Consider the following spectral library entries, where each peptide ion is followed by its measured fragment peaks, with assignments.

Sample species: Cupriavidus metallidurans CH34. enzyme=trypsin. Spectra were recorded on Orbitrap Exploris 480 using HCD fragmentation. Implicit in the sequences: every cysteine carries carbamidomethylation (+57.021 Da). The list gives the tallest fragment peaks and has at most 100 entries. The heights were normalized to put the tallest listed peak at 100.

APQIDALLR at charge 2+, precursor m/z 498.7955
110.071:4%; 111.122:1%; 112.087:1% Imm-R-NH3
115.087:22%; 120.081:11%; 129.066:3%
129.102:10%; 130.086:2%; 136.076:2%
141.102:49% a2+; 143.082:3%; 147.113:4%
151.087:1% b2-H2O+; 155.118:1%; 158.093:2% y1-NH3+
167.083:2%; 169.097:24% b2+; 175.119:30% y1+
181.097:2%; 183.149:2%; 185.092:3%
185.128:2% AL internal; 186.124:4%; 187.072:4% DA internal
196.146:6%; 197.128:11%; 198.123:13% PQ-CO internal
201.124:4% ID-CO internal; 203.121:3%; 213.087:3%
214.155:7% QI-CO internal; 219.149:2%; 225.123:3%
226.118:59% PQ internal; 229.119:3% ID internal; 242.151:2% QI internal
244.097:1%; 244.131:1%; 262.121:1%
268.166:2%; 271.175:8% y2-NH3+; 279.145:5% b3-H2O+
288.203:9% y2+; 294.180:3% y5++; 297.157:9% b3+
300.154:10% IDA internal; 339.203:5% PQI internal; 340.151:3%
382.246:2%; 383.194:2%; 396.468:1%
401.288:10% y3+; 405.745:18% y7-H2O++; 411.186:6%
413.239:2% IDAL internal; 428.215:2% QIDA internal; 454.229:3% PQID internal
454.764:26% y8-NH3++; 455.759:1%; 463.277:43% y8++
468.271:1%; 472.323:55% y4+; 496.275:2%
524.266:1%; 525.271:3% b5+; 570.324:3% y5-NH3+
587.229:2%; 587.351:74% y5+; 626.421:3%
638.349:2% PQIDAL internal; 668.329:2%; 683.408:2% y6-NH3+
700.275:2%; 700.435:100% y6+; 710.403:1%
810.479:12% y7-H2O+; 811.469:31% y7-NH3+; 813.460:1%
828.287:2%; 828.492:94% y7+; 894.458:2%
925.557:7% y8+
Probability correct: 99%